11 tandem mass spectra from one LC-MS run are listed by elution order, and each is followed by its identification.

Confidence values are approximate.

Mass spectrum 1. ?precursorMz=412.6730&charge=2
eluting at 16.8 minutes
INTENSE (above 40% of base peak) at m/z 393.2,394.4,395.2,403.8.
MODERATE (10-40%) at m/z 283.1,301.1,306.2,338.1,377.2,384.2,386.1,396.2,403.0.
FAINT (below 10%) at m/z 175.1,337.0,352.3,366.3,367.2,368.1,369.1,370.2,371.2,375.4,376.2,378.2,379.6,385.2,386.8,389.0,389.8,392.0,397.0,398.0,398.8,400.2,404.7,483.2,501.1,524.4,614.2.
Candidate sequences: {"EGNMSMR": "90%"}
Calculated mass: 823.3317 Da
Species: Butyrivibrio fibrisolvens
Observed mass: 823.331 Da
Labelled peaks:
403.8 → parent-18^2+
393.2 → y3
301.1 → b3
306.2 → y2
283.1 → b3-18
376.2 → y3-17
501.1 → b5-18
175.1 → y1
524.4 → y4

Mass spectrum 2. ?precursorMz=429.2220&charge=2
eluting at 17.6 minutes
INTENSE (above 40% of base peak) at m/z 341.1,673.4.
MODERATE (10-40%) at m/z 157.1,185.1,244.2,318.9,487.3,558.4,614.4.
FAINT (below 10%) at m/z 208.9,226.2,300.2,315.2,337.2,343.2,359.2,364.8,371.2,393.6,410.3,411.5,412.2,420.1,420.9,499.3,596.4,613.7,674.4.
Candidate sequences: {"AIDAGADPK": "99%"}
Calculated mass: 856.4290 Da
Species: Butyrivibrio fibrisolvens
Observed mass: 856.429 Da
Labelled peaks:
673.4 → y7
614.4 → b7
244.2 → y2
487.3 → y5
185.1 → b2
157.1 → a2
558.4 → y6
420.1 → parent-18^2+
371.2 → b4
300.2 → b3
359.2 → y3
499.3 → b6
674.4 → y7 iso1
343.2 → a4
410.3 → b5-18
226.2 → y2-18

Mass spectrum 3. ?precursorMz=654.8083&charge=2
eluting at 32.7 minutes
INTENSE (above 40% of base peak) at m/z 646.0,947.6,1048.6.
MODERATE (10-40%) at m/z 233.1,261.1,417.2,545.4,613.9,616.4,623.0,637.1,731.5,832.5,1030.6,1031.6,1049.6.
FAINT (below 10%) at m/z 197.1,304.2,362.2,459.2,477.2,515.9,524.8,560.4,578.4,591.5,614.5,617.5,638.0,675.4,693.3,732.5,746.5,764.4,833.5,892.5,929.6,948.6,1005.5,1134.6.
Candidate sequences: {"M(+15.99)LTDTDAQLER": "99%"}
Calculated mass: 1307.6027 Da
Species: Butyrivibrio fibrisolvens
Observed mass: 1307.602 Da
Labelled peaks:
646.0 → parent-18^2+
1048.6 → y9
947.6 → y8
1030.6 → y9-18
261.1 → b2
1049.6 → y9 iso1
731.5 → y6
832.5 → y7
417.2 → y3
616.4 → y5
233.1 → a2
545.4 → y4
1031.6 → y9-18 iso1
515.9 → y9-18^2+
948.6 → y8 iso1
477.2 → b4
304.2 → y2
578.4 → b5
362.2 → b3
693.3 → b6
833.5 → y7 iso1
892.5 → b8
1005.5 → b9
764.4 → b7
1134.6 → b10
732.5 → y6 iso1
929.6 → y8-18
617.5 → y5 iso1
459.2 → b4-18
560.4 → b5-18
524.8 → y9^2+
675.4 → b6-18
746.5 → b7-18

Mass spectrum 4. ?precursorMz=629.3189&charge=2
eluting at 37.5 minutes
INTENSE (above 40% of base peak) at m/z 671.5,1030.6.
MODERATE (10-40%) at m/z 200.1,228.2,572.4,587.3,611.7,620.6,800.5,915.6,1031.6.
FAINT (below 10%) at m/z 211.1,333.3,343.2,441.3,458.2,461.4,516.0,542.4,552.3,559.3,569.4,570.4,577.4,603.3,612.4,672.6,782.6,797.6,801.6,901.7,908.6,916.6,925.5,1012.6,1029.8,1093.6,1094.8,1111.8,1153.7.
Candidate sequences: {"NLDDEPIQSVK": "99%"}
Calculated mass: 1256.6248 Da
Species: Butyrivibrio fibrisolvens
Observed mass: 1256.623 Da
Labelled peaks:
1030.6 → y9
671.5 → y6
915.6 → y8
800.5 → y7
587.3 → b5
620.6 → parent-18^2+
228.2 → b2
572.4 → y10^2+
200.1 → a2
1031.6 → y9 iso1
333.3 → y3
925.5 → b8
570.4 → b5-17
461.4 → y4
1111.8 → b10
458.2 → b4
343.2 → b3
672.6 → y6 iso1
916.6 → y8 iso1
211.1 → b2-17
908.6 → b8-17
797.6 → b7
569.4 → b5-18
559.3 → a5
1093.6 → b10-18
801.6 → y7 iso1
1094.8 → b10-18 iso1
782.6 → y7-18
441.3 → b4-17

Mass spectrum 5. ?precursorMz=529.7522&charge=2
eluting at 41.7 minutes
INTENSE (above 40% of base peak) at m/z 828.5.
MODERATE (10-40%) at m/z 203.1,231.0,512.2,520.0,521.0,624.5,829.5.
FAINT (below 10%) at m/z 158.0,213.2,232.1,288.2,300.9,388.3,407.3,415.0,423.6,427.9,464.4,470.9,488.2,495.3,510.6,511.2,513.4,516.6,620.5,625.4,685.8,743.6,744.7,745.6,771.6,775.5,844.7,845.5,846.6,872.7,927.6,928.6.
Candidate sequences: {"MVGFENYAK": "99%"}
Calculated mass: 1057.4903 Da
Species: Butyrivibrio fibrisolvens
Observed mass: 1057.490 Da
Labelled peaks:
828.5 → y7
829.5 → y7 iso1
521.0 → parent-18^2+
203.1 → a2
231.0 → b2
624.5 → y5
464.4 → y8^2+
927.6 → y8
495.3 → y4
771.6 → y6
625.4 → y5 iso1
928.6 → y8 iso1
213.2 → b2-18
407.3 → a4
288.2 → b3
415.0 → y7^2+

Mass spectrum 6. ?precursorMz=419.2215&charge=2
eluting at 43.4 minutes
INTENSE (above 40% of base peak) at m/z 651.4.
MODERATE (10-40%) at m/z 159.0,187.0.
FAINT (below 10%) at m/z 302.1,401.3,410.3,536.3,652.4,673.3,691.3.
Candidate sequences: {"SVDEFLK": "98%"}
Calculated mass: 836.4280 Da
Observed mass: 836.428 Da
Labelled peaks:
651.4 → y5
159.0 → a2
187.0 → b2
652.4 → y5 iso1
410.3 → parent-18^2+
536.3 → y4
673.3 → b6-18
691.3 → b6
302.1 → b3

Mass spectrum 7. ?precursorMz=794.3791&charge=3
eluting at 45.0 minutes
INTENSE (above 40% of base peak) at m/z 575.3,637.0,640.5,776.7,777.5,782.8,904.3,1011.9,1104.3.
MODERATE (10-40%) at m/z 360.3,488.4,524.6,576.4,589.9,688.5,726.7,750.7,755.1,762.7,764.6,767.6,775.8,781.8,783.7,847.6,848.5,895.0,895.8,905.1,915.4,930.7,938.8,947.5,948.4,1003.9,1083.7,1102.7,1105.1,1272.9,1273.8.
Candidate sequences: {"RLPDGYDTM(+15.99)LTGDGANLSQGQR": "90%"}
Calculated mass: 2380.1077 Da
Species: Butyrivibrio fibrisolvens
Observed mass: 2380.115 Da
Labelled peaks:
904.3 → b17^2+
575.3 → y5
782.8 → y15^2+
1011.9 → b19^2+
640.5 → b11^2+
1104.3 → b21^2+
781.8 → b15-18^2+
688.5 → y6
726.7 → b13^2+
895.0 → b17-18^2+
576.4 → y5 iso1
1102.7 → y11
947.5 → b18^2+
847.6 → b16^2+
589.9 → b10^2+
488.4 → y4
755.1 → b14^2+
930.7 → y9
360.3 → y3
938.8 → b18-18^2+

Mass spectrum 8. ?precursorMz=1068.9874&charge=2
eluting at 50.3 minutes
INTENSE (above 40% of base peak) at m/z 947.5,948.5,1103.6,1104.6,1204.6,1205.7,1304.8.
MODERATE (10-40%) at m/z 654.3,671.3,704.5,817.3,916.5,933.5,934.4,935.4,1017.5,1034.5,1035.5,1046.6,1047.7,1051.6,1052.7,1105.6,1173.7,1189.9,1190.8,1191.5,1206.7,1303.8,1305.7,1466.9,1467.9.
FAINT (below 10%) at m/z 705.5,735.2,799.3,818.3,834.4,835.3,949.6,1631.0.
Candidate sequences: {"YDNDYYVTGVNESNATALK": "90%"}
Calculated mass: 2135.9647 Da
Species: Butyrivibrio fibrisolvens
Observed mass: 2135.960 Da
Labelled peaks:
947.5 → y9
1103.6 → y11
1304.8 → b11
1204.6 → y12
1303.8 → y13
1305.7 → b11 iso1
1017.5 → b8-17
704.5 → y7
933.5 → b7
916.5 → b7-17
1466.9 → y14
1046.6 → y10
817.3 → b6-17
654.3 → b5-17
1034.5 → b8
934.4 → b7 iso1
671.3 → b5
705.5 → y7 iso1
834.4 → b6
818.3 → b6-17 iso1

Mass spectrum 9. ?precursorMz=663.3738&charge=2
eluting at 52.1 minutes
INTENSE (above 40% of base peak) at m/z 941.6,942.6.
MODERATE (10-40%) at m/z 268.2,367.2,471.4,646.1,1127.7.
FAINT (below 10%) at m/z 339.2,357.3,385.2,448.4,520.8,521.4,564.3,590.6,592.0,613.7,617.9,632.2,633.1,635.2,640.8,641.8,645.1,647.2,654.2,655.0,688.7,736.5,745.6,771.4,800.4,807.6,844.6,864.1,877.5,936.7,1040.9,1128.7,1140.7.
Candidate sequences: {"VVSVPVGDEVLGR": "99%"}
Calculated mass: 1324.7351 Da
Species: Butyrivibrio fibrisolvens
Observed mass: 1324.733 Da
Labelled peaks:
941.6 → y9
942.6 → y9 iso1
471.4 → y9^2+
367.2 → b4-18
1127.7 → y11
268.2 → b3-18
654.2 → parent-18^2+
1128.7 → y11 iso1
520.8 → y10^2+
385.2 → b4
844.6 → y8
745.6 → y7
357.3 → a4

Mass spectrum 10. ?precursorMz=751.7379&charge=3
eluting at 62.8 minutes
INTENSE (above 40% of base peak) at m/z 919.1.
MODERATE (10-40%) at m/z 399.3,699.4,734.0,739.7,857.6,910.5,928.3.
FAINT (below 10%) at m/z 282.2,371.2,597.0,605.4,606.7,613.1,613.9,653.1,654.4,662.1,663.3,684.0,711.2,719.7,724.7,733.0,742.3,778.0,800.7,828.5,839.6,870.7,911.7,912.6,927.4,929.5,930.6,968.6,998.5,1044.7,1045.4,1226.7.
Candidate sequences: {"VSLVPVDESGNEVAGTPIAGTIK": "90%"}
Calculated mass: 2252.1900 Da
Species: Butyrivibrio fibrisolvens
Observed mass: 2252.192 Da
Labelled peaks:
928.3 → y19^2+
399.3 → b4
857.6 → y9
910.5 → y10-18
1226.7 → b12
778.0 → b16^2+
968.6 → y20-18^2+
911.7 → y10-18 iso1
800.7 → y8
282.2 → b3-18
654.4 → b13-18^2+

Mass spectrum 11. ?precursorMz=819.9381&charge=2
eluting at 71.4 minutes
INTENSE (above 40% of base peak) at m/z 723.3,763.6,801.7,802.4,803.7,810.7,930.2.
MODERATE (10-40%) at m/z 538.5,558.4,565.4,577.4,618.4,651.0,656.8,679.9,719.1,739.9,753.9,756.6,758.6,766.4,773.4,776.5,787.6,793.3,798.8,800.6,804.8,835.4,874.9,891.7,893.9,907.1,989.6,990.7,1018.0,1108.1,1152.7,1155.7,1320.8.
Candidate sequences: {"(-17.03)-QAGVVDSGGEGLVQVLK": "90%"}
Calculated mass: 1637.8625 Da
Species: Butyrivibrio fibrisolvens
Observed mass: 1637.862 Da
Labelled peaks:
810.7 → parent-18^2+
756.6 → y7
1152.7 → b13
651.0 → y13^2+

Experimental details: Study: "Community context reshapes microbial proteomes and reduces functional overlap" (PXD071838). Seven gut bacterial species were grown in YCFA medium with wheat straw fiber or fructose as single cultures, pairwise cultures and four-member consortia to test how community partners reshape each species' proteome. Cell pellets and culture supernatants were profiled by GeLC-MS/MS or fractionated shotgun proteomics. The proteins underwent trypsin digestion. The fragmentation method was CID. Low-resolution MS/MS; allow 0.5 m/z on fragment masses.